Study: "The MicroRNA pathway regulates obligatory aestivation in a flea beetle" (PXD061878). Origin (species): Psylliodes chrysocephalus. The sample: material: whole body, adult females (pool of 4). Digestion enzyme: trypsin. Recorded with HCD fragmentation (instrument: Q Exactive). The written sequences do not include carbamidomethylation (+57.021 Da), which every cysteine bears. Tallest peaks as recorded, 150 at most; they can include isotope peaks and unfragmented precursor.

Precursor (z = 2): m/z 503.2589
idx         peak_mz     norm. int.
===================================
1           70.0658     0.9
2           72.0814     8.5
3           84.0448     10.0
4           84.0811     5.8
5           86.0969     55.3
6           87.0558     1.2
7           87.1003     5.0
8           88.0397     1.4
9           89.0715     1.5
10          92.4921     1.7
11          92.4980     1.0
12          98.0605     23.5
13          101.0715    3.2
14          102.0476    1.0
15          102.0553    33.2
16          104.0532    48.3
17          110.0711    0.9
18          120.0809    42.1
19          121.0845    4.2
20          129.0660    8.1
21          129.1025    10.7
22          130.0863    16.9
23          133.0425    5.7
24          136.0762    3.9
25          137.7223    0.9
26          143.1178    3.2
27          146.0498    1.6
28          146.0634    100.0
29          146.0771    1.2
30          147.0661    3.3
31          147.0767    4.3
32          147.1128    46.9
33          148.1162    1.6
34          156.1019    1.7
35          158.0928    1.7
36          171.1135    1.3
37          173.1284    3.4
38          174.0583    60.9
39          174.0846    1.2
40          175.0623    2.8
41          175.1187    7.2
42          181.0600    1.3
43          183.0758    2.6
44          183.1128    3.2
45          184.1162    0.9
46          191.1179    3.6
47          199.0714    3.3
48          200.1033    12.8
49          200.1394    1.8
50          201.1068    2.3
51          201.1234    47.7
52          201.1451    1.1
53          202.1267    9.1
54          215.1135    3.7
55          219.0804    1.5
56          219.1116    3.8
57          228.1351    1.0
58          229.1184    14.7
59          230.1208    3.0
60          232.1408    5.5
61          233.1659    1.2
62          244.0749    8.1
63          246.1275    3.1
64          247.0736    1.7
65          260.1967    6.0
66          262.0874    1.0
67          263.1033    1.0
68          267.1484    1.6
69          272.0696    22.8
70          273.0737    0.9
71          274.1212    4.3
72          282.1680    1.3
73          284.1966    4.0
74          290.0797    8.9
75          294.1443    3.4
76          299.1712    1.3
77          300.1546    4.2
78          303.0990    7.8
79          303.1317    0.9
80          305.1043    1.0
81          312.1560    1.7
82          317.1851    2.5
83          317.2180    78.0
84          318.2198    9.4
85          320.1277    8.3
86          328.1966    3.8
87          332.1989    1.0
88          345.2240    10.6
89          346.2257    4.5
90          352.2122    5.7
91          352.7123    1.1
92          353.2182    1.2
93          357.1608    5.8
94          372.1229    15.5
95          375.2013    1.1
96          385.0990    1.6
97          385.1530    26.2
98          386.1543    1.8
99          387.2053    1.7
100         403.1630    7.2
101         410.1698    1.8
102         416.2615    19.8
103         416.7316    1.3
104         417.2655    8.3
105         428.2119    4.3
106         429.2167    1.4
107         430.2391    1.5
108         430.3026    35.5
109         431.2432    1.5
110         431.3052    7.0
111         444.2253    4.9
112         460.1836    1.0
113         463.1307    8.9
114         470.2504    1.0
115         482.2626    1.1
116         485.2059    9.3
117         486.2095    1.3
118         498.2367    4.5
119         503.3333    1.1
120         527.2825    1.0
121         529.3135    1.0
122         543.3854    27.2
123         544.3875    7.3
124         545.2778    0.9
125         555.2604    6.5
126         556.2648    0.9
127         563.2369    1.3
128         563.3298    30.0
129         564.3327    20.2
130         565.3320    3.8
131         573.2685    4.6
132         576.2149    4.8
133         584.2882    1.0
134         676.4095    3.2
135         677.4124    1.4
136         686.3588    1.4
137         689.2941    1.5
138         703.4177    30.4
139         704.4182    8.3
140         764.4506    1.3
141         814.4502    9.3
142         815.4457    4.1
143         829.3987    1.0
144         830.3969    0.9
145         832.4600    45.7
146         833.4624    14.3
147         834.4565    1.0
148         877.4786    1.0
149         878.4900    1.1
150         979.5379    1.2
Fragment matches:
y1 147.1128
y2 260.1967
y3 317.2180
y4 430.3026
y5 543.3854
y6 703.4177
y6^2 352.2122
y7 832.4600
y7^2 416.7316
b1 174.0583
b2 303.0990
b3 463.1307
b4 576.2149
b5 689.2941
y1-H2O 129.1025
y1-NH3 130.0863
y7-H2O 814.4502
a1 146.0634
int(LG-CO) 143.1178
int(LG) 171.1135
int(CL-CO) 246.1275
int(EC-CO) 262.0874
int(EC-H2O) 272.0696
int(CL) 274.1212
int(LLG) 284.1966
int(EC) 290.0797
int(ECL-H2O) 385.1530
int(CLL) 387.2053
int(ECL) 403.1630
int(CLLG) 444.2253
Imm-E-H2O 84.0448
Imm-K-NH3 84.0811
Imm-L/I 86.0969
Imm-E 102.0553
Imm-M 104.0532
Imm-C(cam) 133.0425
Imm-L/I 13C 87.1003
a1 13C 147.0661
y1 13C 148.1162
b1 13C 175.0623
int(EC-H2O) 13C 273.0737
y3 13C 318.2198
y6^2 13C 352.7123
int(ECL-H2O) 13C 386.1543
y4 13C 431.3052
y5 13C 544.3875
y6 13C 704.4182
y7 13C 833.4624
Candidate: (ac)-MECLLGIK
P(correct): 99%
Modified residues: acetylation on the N-terminus | Error: -0.2 ppm | Intensity explained: 63% | Bonds covered: 7 of 7 | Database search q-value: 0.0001 | Order taken from the database: none